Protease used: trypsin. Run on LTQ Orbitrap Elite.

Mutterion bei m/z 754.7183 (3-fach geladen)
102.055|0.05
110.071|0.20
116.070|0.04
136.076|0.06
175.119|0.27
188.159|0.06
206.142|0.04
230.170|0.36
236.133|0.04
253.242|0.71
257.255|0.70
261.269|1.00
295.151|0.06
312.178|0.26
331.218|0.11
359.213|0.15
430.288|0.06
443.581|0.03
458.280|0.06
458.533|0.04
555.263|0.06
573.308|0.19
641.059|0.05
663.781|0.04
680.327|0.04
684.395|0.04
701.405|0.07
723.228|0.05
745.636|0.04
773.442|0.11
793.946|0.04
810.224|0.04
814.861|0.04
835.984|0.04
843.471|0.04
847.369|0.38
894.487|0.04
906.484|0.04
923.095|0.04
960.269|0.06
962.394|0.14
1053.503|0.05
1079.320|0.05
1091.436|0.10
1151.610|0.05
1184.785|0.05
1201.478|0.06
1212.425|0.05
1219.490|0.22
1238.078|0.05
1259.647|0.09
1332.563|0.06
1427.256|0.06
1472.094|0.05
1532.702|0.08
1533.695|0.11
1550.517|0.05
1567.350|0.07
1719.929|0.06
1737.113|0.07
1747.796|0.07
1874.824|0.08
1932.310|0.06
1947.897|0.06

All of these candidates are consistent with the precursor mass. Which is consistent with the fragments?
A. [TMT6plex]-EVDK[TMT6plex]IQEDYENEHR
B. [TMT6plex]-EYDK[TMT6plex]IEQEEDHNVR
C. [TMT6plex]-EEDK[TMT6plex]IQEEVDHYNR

Candidate A. Matches (b and y ions) = 10 for A, 2 for B and 3 for C.

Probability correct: 0.99
Matched peaks:
  102.06 immonium E
  110.07 immonium H
  136.08 immonium Y
  175.12 y1
  230.17 cleaved tag
  295.15 y2-17
  312.18 y2
  331.22 a1
  359.21 b1
  430.29 a2
  458.28 b2
  555.26 y4
  573.31 b3
  847.37 y6
  962.39 y7
  1091.44 y8
  1201.48 y9-18
  1219.49 y9